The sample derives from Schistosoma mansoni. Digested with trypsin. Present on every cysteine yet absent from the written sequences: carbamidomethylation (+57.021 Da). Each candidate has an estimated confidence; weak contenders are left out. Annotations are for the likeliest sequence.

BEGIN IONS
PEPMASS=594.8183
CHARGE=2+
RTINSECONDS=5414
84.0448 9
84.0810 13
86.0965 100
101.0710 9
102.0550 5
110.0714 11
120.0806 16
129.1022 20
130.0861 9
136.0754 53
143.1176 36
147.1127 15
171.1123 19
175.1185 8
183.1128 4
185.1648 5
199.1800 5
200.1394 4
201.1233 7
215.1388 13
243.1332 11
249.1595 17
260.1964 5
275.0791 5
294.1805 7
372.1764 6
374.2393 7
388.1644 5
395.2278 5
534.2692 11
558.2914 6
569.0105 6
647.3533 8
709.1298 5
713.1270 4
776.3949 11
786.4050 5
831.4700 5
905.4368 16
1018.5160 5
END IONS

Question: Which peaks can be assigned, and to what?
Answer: {"147.1127": "y1", "260.1964": "y2", "374.2393": "y3", "534.2692": "y4", "647.3533": "y5", "776.3949": "y6", "905.4368": "y7", "1018.5160": "y8", "171.1123": "b2", "129.1022": "y1-H2O", "130.0861": "y1-NH3", "395.2278": "b4-H2O", "143.1176": "a2", "215.1388": "IE-CO internal", "243.1332": "IE internal", "275.0791": "CN internal", "372.1764": "IEE internal", "388.1644": "LCN internal", "84.0448": "immonium E-H2O", "84.0810": "immonium K-NH3", "86.0965": "immonium L/I", "102.0550": "immonium E"}

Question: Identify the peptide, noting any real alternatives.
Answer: AVIEELCNLK
Reliability: secure